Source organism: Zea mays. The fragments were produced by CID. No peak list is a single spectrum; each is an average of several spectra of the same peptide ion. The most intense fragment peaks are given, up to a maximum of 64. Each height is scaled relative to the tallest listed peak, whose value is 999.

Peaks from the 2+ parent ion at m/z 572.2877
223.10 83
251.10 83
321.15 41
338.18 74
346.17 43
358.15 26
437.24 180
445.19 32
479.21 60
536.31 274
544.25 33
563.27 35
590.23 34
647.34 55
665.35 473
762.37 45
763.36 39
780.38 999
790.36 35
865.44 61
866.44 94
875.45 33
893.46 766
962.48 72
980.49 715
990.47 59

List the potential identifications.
{"YSLDEVVYR": "99%"}

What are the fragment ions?
ion	m/z
a2	223.10
b2	251.10
y2-NH3	321.15
y2	338.18
b3-H2O	346.17
int(LDE)	358.15
y3	437.24
int(SLDE)	445.19
b4	479.21
y4	536.31
prec-H2O++	563.27
b5-H2O	590.23
y5-H2O	647.34
y5	665.35
y6-H2O	762.37
y6-H2O 13C	763.36
y6	780.38
y7-H2O	875.45
y7	893.46
y8-H2O	962.48
y8	980.49

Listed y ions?
y2, y3, y4, y5, y6, y7 and y8.

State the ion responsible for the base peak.
Peak at m/z 780.38, assigned y6: the last 6 residues (DEVVYR), charge 1+.

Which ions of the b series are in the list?
b2 and b4.